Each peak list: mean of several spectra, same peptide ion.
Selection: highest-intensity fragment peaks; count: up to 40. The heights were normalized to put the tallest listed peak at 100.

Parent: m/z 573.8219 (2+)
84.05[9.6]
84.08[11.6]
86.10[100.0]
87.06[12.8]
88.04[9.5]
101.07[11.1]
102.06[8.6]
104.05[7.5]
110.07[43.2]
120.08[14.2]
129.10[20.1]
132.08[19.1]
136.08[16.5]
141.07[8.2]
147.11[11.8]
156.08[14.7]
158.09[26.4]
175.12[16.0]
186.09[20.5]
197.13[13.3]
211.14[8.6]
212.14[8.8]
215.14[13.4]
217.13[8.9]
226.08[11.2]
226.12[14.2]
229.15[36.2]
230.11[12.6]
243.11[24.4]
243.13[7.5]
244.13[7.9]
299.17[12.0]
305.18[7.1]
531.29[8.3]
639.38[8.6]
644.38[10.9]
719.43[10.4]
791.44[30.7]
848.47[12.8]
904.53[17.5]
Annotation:
- 147.11: y1 +K
- 305.18: y3 +AS
- 719.43: y7
- 848.47: y8 +E
- 186.09: b2 +NA
- 299.17: b3 +L
- 129.10: y1-H2O
- 87.06: a1
- 158.09: a2
- 84.05: imm E-H2O
- 84.08: imm K-NH3
- 86.10: imm L/I
- 102.06: imm E
Putative IDs:
1. NALETVTIASK [99%]
Chemical formula: C49H87N13O18; Theoretical neutral mass: 1145.6292 Da; Intensity explained: 40%; Bonds covered: 5 of 10; Protein's organism: Escherichia coli; Order taken from the database: N1-A2, T5-I8, A9-S10

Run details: The sample was sourced from Escherichia coli. Fragment ions were generated by HCD.